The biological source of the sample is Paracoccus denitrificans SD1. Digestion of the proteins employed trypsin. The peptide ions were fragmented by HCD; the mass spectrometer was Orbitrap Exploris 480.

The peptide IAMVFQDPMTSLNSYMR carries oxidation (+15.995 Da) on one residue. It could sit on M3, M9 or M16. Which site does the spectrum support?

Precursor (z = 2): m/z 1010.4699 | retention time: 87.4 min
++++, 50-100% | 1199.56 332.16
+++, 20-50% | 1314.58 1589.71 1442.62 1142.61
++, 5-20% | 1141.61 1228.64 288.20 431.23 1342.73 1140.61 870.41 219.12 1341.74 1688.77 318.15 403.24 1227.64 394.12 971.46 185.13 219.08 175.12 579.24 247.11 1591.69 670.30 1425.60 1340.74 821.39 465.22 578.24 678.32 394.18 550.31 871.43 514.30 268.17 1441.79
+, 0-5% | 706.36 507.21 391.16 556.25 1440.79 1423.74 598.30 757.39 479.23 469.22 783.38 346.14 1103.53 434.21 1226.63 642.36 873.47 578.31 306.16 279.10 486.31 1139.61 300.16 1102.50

Fits M3, not M9: b3 at 332.16, y10 at 1199.56 and y11 at 1314.58. When tested against b3 at 332.16, y10 at 1199.56 and y11 at 1314.58, the placement at M3 holds and the placement at M16 does not. The position is M3, as in IAM(ox)VFQDPMTSLNSYMR.

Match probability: 0.99
Fragment ions:
1199.56  y10
332.16  b3
1314.58  y11
1589.71  y13
431.23  b4
870.41  y7
219.12  int. M(ox)V-CO
1688.77  y14
318.15  int. AM(ox)V
403.24  a4
971.46  y8
185.13  b2
219.08  int. AM(ox)
175.12  y1
247.11  int. M(ox)V
670.30  y5
821.39  b7
465.22  int. AM(ox)VF
394.18  int. M(ox)VF
514.30  b5-CH4SO
268.17  b3-CH4SO
706.36  b6
391.16  int. FQD
556.25  y4
757.39  b7-CH4SO
469.22  y3
783.38  y6
642.36  b6-CH4SO
306.16  y2
1102.50  y9